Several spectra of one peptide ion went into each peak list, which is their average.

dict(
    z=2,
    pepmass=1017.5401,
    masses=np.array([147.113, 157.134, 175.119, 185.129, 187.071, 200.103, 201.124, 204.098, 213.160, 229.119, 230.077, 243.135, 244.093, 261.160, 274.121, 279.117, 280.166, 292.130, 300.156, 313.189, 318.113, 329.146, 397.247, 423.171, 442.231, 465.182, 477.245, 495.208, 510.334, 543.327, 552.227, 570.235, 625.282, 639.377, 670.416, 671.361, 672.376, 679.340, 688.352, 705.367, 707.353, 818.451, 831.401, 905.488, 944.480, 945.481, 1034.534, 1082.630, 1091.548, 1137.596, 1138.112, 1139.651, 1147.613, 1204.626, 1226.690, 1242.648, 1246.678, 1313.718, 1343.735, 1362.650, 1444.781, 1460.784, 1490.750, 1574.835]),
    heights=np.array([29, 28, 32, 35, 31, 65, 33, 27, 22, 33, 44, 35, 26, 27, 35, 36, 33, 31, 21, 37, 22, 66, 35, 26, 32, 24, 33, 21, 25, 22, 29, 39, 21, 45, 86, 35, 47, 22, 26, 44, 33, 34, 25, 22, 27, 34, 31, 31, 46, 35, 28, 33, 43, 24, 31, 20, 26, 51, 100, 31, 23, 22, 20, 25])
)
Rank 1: AQIFNFSSGPAMLPAE(+14.02)VLK, almost certain
Formula: C94H148N22O26S
Monoisotopic mass: 2033.0656 Da
Explained intensity: 22%
Source protein: Phosphoserine aminotransferase (serC, P23721)
Taxon: Escherichia coli
Residues the ladder does not order: A1-Q2, P10-L13, P14-L18
Fragment annotation:
- 147.113: y1 +K
- 670.416: y6
- 1082.630: y10
- 1139.651: y11 +G
- 1226.690: y12 +S
- 1313.718: y13 +S
- 1460.784: y14 +F
- 1574.835: y15 +N
- 200.103: b2 +AQ
- 313.189: b3 +I
- 329.146: int. SSGP

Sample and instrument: The sample is from Escherichia coli. Fragmentation mode: HCD.